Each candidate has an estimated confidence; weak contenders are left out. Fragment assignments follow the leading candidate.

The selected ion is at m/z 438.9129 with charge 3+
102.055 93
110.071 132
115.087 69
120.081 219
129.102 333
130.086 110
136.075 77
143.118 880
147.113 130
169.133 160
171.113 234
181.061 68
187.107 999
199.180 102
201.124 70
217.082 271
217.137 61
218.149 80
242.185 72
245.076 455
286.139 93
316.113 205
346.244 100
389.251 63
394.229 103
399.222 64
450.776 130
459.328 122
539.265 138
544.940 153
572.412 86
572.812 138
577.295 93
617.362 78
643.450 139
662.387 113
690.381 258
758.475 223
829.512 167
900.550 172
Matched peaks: 147.113 is y1, 218.149 is y2, 346.244 is y3, 459.328 is y4, 572.412 is y5, 643.450 is y6, 758.475 is y7, 829.512 is y8, 900.550 is y9, 450.776 is y9 2+, 572.812 is y11 2+, 171.113 is b2, 286.139 is b3, 129.102 is y1-H2O, 130.086 is y1-NH3, 201.124 is y2-NH3, 143.118 is a2, 316.113 is internal DEA, 102.055 is E immonium
Best candidate: AVDEAADALLKAK (near certain, 99%)
Mods: none
Precursor error: -1.7 ppm
Matched intensity: 48%
Bond coverage: 11 of 12
From protein: MICOS complex subunit MIC60 (IMMT, Q16891)
Protein positions: 287-299
Protein's organism: Homo sapiens
Measured neutral mass: 1313.717 Da
Residues whose order the peaks leave open: A1-V2

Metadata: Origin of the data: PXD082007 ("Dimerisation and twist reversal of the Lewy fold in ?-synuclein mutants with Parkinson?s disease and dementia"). Sample: Homo sapiens. The sample: material: brain; extract: sarkosyl-insoluble fraction; method: label-free LC-MS/MS, Q Exactive Plus. Proteins were subjected to digestion with trypsin. Method used for fragmentation: HCD.